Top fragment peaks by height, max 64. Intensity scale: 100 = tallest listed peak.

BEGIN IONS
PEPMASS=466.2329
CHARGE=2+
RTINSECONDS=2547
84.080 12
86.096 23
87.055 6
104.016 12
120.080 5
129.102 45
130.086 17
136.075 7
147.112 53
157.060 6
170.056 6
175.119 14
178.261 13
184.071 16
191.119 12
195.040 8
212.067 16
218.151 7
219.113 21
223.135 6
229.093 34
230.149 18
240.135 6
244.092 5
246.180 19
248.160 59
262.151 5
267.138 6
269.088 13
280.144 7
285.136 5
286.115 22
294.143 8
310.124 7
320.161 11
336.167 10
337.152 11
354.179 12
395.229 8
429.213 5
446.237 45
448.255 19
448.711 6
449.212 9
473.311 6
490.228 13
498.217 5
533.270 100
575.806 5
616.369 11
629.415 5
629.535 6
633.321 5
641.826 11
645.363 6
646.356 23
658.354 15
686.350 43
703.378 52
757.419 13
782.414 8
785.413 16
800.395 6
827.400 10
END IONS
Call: NNGISPSSR
Chance of being right: 0.99
Elemental formula: C36H62N14O15
Explained intensity: 41%
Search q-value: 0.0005
Precursor neutral mass: 930.451 Da
Order taken from the database: P6-S7
Fragment annotation: 533.270 = y5, 703.378 = y7, 446.237 = y4, 686.350 = y7-17, 229.093 = b2, 86.096 = imm. L/I, 646.356 = y6, 286.115 = b3, 212.067 = b2-17, 175.119 = y1, 269.088 = b3-17, 800.395 = y8-17, 87.055 = a1, 267.138 = y5(2+), 262.151 = y2, 429.213 = y4-17

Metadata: Experimental condition: organism: Saccharomyces cerevisiae. Enzyme used for proteolysis: trypsin. Note that fragmentation was by HCD.